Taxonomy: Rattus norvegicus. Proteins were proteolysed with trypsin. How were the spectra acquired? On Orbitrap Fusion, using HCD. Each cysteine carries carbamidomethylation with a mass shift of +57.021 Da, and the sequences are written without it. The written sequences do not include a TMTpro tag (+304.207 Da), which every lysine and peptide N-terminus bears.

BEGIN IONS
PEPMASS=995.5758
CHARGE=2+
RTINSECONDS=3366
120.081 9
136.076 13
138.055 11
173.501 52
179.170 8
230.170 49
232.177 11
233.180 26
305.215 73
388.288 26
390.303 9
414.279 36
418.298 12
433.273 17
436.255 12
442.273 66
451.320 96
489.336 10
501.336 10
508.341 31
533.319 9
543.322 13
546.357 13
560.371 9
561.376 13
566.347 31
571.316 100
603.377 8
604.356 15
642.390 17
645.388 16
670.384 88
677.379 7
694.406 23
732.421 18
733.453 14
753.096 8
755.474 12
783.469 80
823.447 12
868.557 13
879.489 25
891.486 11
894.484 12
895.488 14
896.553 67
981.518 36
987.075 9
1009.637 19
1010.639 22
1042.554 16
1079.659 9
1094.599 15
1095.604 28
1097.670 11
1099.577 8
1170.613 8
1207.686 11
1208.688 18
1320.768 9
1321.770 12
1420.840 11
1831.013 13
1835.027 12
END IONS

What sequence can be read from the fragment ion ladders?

Neutral mass 1989.137 Da (precursor m/z 995.5758, 2+).

From the C-terminus, the y series, with water plus one proton (19.018) as its origin:
y1 451.320: +432.302 = K(+304.21)
y2 566.347: +115.027 = D
y3 694.406: +128.059 = Q
y4 823.447: +129.041 = E
y5 894.484: +71.037 = A
y6 981.518: +87.034 = S
y7 1094.599: +113.081 = L/I
y8 1207.686: +113.087 = L/I
y9 1320.768: +113.082 = L/I
Step from the last y ion to MH+: 669.38 = a stretch of undetermined residues

b series, read from the N-terminus, beginning at a proton (1.007):
b1 442.273: +441.266 = H with the terminal +304.21
b2 571.316: +129.043 = E
b3 670.384: +99.068 = V
b4 783.469: +113.085 = L/I
b5 896.553: +113.084 = L/I
b6 1009.637: +113.084 = L/I

The matching peptide is HEVLLISAEQDK; 1989.139 Da is its calculated mass. The mass differences alone cannot distinguish L from I.

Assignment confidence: firm, 99%
Peak assignments: 305.215 -> cleaved tag | 414.279 -> a1 | 442.273 -> b1 | 451.320 -> y1 | 543.322 -> a2 | 566.347 -> y2 | 571.316 -> b2 | 642.390 -> a3 | 670.384 -> b3 | 677.379 -> y3-NH3 | 694.406 -> y3 | 755.474 -> a4 | 783.469 -> b4 | 823.447 -> y4 | 868.557 -> a5 | 894.484 -> y5 | 896.553 -> b5 | 981.518 -> y6 | 1009.637 -> b6 | 1010.639 -> b6 iso1 | 1094.599 -> y7 | 1207.686 -> y8 | 1320.768 -> y9 | 1321.770 -> y9 iso1